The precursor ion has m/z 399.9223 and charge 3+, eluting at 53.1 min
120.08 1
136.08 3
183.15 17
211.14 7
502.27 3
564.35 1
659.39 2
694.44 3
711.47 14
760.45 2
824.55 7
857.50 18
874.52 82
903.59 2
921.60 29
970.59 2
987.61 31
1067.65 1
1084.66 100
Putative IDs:
  LPLPGRLIRY	0.90
Modifications: none
Molecular formula: C57H96N16O12
Matched intensity: 81%
Bond coverage: 4 of 9
Annotation:
120.08 1 none
136.08 3 immonium Y
183.15 17 a2
211.14 7 b2
502.27 3 none
564.35 1 y4
659.39 2 none
694.44 3 none
711.47 14 none
760.45 2 y6-NH3
824.55 7 none
857.50 18 y7-NH3
874.52 82 y7
903.59 2 none
921.60 29 none
970.59 2 y8-NH3
987.61 31 y8
1067.65 1 none
1084.66 100 y9

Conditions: Sample species: Homo sapiens. The experiment did not involve protease digestion of the sample. Mass spectrometer: Q Exactive.